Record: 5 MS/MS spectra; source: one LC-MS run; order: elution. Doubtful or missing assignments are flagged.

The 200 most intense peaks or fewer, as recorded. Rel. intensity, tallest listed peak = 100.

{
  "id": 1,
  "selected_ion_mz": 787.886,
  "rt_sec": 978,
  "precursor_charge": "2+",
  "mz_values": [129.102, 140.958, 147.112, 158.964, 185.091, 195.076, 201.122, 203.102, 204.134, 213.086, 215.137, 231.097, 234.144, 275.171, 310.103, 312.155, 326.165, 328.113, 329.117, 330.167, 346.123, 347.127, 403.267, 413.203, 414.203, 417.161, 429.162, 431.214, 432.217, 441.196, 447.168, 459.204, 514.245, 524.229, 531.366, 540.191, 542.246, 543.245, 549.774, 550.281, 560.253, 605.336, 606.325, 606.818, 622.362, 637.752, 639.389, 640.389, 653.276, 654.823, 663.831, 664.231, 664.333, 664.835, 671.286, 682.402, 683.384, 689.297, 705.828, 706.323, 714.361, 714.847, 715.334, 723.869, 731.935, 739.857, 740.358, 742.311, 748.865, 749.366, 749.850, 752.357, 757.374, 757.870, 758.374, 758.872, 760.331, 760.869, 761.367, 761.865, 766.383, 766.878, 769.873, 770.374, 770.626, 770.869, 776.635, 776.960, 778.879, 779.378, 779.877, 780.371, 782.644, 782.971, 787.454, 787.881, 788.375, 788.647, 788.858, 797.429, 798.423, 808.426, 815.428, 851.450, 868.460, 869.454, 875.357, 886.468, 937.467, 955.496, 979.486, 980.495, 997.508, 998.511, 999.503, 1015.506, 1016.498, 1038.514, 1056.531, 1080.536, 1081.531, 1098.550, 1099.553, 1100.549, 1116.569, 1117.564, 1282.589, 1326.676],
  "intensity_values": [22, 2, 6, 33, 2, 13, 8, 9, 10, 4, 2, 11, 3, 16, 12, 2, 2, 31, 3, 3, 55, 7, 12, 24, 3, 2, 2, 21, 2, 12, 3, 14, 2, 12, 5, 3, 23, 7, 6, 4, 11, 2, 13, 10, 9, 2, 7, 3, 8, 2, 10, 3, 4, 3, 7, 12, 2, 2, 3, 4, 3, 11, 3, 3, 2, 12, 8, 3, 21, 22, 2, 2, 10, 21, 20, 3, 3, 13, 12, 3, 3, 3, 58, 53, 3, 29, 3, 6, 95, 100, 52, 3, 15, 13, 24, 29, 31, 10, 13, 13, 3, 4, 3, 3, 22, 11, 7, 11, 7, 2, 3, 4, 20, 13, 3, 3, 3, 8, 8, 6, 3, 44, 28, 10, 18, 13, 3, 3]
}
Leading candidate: no confident match

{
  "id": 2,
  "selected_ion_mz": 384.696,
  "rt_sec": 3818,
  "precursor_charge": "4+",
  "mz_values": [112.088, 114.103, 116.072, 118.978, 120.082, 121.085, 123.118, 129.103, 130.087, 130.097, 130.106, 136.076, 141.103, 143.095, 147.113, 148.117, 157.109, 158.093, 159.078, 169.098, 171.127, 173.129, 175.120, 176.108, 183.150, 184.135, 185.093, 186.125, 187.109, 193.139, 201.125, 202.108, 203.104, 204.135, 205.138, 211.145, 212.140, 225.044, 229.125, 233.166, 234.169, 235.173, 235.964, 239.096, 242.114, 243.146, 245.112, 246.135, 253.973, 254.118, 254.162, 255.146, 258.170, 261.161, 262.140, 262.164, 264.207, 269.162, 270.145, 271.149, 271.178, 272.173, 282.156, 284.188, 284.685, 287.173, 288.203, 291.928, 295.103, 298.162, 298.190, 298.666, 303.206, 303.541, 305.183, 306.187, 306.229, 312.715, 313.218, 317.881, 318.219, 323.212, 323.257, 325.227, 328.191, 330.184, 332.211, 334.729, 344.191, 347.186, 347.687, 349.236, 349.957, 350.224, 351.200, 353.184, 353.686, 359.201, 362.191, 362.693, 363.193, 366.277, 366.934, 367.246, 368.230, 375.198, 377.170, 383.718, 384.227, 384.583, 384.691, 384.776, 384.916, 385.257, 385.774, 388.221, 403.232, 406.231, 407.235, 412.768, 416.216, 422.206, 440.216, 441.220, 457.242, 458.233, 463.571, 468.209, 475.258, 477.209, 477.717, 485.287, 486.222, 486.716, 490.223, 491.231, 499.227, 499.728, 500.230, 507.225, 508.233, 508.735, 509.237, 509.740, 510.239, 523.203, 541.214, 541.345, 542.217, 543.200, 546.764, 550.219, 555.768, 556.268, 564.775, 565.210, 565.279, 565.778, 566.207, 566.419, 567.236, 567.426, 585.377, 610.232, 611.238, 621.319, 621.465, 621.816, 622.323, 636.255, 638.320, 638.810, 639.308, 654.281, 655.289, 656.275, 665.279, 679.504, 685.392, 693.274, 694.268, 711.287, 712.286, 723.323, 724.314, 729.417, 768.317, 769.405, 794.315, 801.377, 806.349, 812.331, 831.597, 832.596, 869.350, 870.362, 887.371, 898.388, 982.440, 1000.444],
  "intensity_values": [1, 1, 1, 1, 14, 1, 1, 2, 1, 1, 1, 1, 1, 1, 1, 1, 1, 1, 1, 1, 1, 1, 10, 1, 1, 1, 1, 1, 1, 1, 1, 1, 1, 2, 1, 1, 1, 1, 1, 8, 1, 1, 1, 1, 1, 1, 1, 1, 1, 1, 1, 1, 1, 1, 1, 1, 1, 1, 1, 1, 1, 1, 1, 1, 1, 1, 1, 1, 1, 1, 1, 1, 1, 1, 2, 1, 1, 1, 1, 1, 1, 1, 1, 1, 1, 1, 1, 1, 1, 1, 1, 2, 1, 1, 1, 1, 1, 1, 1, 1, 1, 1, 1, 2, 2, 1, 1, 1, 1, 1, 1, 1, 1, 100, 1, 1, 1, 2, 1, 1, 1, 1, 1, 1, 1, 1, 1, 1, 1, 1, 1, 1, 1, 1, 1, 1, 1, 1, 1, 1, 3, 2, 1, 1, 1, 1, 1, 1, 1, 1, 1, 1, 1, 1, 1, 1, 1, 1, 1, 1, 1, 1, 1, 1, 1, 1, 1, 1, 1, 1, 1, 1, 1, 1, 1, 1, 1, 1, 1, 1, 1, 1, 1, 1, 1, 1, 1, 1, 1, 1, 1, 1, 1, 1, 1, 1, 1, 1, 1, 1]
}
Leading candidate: no confident match

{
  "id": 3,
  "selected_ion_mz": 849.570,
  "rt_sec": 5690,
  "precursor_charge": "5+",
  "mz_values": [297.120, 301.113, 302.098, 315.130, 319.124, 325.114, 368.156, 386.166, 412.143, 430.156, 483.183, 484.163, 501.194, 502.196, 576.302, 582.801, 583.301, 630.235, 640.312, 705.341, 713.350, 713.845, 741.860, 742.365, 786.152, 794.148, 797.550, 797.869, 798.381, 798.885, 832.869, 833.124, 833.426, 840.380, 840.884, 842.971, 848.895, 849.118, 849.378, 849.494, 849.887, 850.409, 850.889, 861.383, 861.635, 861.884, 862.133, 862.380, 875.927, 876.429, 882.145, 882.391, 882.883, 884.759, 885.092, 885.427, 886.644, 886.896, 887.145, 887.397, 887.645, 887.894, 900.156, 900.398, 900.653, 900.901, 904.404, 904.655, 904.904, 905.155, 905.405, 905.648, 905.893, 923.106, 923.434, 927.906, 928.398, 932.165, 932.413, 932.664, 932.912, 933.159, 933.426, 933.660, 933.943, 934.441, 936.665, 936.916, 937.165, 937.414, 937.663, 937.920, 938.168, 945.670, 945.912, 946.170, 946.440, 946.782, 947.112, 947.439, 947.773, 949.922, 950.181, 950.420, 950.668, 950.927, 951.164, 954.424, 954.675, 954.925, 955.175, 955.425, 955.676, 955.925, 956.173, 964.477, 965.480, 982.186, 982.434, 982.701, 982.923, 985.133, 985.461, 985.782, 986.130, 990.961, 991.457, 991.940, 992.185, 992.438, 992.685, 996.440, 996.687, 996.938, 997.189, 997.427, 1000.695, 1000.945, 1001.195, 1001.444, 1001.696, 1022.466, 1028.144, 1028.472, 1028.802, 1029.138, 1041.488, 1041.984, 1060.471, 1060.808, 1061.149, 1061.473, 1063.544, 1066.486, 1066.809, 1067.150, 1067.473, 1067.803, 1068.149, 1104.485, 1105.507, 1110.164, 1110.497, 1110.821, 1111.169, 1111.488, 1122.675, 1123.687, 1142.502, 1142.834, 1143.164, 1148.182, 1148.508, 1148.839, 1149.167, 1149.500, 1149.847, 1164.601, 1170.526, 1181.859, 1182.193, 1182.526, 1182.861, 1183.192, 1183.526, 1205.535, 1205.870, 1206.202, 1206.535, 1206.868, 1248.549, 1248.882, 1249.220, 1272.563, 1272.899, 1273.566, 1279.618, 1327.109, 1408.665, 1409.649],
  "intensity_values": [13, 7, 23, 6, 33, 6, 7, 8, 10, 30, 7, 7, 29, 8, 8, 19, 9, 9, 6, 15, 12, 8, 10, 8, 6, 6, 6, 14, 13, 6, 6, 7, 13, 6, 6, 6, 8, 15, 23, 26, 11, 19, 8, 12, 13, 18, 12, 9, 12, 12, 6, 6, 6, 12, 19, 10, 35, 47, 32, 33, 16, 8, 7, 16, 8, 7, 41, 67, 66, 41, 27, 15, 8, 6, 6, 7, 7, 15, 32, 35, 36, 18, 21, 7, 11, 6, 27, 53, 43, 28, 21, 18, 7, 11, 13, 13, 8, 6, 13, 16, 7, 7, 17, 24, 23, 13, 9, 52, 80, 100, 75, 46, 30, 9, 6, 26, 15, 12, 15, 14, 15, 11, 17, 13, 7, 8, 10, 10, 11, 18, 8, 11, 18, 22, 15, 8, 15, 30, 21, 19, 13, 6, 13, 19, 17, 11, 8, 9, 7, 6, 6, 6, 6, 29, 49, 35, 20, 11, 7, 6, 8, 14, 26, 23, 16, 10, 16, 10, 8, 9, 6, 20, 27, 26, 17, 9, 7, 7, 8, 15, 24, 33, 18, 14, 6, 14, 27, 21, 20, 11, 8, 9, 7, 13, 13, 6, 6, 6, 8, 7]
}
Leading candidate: DEGQAEATNMDEDADGKKEQTDDGVSVEDTVMKENVESK
Estimated probability: 99%
PTMs: none
Calculated mass: 4242.8176 Da
Intensity explained: 26%
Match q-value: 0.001
Stretches of unproven order: D1-G3, D13-A14, G16-E19, G24-V27, N35-K39
Annotation: y5 at 576.302; y6 +E at 705.341; y7 +K at 833.426; y8 +M at 964.477; y9 +V at 1063.544; y10 +T at 1164.601; y10 2+ at 582.801; y11 +D at 1279.618; y11 2+ at 640.312; y12 +E at 1408.665; y16 2+ at 875.927; y18 2+ +DD at 990.961; y19 2+ +T at 1041.488; y20 2+ +Q at 1105.507; y24 3+ at 884.759; y25 3+ +D at 923.106; y27 3+ +DA at 985.133; y28 3+ +E at 1028.144; y29 3+ +D at 1066.486; y30 3+ +M at 1110.164; y31 3+ +N at 1148.182; y32 3+ +T at 1181.859; y33 3+ +A at 1205.535; y34 3+ +E at 1248.549; b3 +DEG at 302.098; b4 +Q at 430.156; b5 +A at 501.194; b6 +E at 630.235; y18-NH3 2+ at 982.434; b4-H2O at 412.143; b5-H2O at 483.183; b5-NH3 at 484.163; EGQ-H2O internal at 297.120; EGQ internal at 315.130; EGQA internal at 386.166; b5 iso1 at 502.196; y10 2+ iso1 at 583.301; y16 2+ iso1 at 876.429; y24 3+ iso1 at 885.092; y24 3+ iso2 at 885.427; y25 3+ iso1 at 923.434; y8 iso1 at 965.480; y27 3+ iso1 at 985.461; y18 2+ iso1 at 991.457; y28 3+ iso1 at 1028.472; y28 3+ iso2 at 1028.802; y28 3+ iso3 at 1029.138; y19 2+ iso1 at 1041.984; y30 3+ iso1 at 1110.497; y31 3+ iso1 at 1148.508; y31 3+ iso2 at 1148.839; y31 3+ iso3 at 1149.167; y32 3+ iso1 at 1182.193; y32 3+ iso2 at 1182.526; y32 3+ iso3 at 1182.861; y33 3+ iso1 at 1205.870; y33 3+ iso2 at 1206.202; y33 3+ iso3 at 1206.535; y34 3+ iso1 at 1248.882; y34 3+ iso2 at 1249.220

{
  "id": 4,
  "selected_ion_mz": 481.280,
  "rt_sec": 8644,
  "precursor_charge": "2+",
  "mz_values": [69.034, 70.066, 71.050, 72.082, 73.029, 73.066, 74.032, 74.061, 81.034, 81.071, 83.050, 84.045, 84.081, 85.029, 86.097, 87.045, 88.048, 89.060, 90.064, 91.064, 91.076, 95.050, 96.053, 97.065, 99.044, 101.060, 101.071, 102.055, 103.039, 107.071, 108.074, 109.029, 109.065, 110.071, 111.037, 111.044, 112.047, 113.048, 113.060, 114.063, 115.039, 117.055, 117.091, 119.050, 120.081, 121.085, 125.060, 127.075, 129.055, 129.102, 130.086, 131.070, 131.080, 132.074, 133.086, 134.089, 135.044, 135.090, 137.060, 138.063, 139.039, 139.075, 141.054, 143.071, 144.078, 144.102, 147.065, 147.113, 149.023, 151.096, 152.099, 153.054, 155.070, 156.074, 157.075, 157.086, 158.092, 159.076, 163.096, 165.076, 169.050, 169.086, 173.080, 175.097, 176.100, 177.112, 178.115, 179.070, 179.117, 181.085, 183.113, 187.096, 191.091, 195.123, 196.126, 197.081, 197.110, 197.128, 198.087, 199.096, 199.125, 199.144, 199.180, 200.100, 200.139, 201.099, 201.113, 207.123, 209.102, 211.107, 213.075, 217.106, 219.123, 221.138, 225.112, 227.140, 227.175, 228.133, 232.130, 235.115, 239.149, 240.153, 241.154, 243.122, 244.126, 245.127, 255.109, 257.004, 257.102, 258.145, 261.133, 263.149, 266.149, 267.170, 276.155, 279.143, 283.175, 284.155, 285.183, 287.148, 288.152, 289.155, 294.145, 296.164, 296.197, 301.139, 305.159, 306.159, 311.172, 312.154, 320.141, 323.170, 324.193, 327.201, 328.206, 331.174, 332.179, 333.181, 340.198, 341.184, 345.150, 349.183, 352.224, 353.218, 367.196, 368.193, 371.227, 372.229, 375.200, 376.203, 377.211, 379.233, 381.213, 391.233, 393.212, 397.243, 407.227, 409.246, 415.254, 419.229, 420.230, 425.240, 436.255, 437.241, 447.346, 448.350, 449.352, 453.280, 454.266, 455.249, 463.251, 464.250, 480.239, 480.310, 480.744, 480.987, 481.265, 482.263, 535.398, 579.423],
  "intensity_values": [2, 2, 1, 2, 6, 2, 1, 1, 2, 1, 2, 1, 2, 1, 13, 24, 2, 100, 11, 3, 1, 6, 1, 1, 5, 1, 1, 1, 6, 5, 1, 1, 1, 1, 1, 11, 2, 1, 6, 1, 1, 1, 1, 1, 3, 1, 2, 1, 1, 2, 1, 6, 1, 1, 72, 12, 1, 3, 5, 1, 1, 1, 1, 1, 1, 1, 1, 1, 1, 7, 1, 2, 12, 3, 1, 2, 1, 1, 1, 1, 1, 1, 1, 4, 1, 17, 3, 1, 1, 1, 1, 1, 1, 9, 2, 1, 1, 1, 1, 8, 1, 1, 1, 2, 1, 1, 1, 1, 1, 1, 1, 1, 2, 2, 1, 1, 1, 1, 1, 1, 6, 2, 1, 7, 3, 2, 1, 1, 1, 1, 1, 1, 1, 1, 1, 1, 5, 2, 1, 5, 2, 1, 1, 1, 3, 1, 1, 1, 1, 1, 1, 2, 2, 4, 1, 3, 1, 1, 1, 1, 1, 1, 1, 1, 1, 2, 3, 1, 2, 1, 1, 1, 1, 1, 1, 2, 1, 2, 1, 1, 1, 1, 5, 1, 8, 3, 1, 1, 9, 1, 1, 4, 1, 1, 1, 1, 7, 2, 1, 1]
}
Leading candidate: no reliable match

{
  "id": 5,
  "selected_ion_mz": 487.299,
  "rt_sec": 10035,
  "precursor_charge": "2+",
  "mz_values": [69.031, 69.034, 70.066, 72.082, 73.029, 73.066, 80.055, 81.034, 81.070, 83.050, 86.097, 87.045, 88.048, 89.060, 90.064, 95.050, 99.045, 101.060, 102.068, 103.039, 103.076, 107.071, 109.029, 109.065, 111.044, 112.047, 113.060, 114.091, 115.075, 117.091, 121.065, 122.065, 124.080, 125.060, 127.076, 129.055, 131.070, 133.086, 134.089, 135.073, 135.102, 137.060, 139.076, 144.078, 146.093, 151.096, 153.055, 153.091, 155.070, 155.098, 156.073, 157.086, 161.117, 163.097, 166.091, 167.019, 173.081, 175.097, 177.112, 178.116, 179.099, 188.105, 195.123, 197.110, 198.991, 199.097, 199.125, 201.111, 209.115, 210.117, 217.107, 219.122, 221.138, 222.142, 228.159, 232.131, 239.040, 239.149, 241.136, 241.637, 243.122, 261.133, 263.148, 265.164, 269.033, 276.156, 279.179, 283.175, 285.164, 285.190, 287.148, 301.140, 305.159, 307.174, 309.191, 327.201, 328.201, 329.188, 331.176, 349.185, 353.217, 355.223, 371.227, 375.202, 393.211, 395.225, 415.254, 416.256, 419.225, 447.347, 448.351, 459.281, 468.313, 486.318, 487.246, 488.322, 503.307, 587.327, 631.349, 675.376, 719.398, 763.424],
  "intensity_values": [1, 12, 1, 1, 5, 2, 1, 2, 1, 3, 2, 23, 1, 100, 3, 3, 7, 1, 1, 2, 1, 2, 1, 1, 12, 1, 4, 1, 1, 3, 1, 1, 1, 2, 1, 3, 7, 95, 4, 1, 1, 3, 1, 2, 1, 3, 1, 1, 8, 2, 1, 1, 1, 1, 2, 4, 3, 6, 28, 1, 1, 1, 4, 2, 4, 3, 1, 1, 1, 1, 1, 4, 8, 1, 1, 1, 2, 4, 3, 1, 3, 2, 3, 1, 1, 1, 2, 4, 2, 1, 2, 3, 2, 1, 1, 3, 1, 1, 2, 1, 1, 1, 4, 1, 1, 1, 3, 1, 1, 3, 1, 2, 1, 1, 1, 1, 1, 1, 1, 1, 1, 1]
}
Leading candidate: not identified

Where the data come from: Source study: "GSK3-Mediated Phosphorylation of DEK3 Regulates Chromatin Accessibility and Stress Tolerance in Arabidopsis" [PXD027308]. Species of origin: Arabidopsis thaliana. Conditions of this sample: material: seedling nuclei; time: 10 days old; genotype: DEK3-GFP wild type; treatment: GFP immunoprecipitation; extract: anti-GFP pull-down of cross-linked nuclear extract. Proteins were digested with trypsin. The peptide ions were fragmented by HCD; the mass spectrometer was Q Exactive.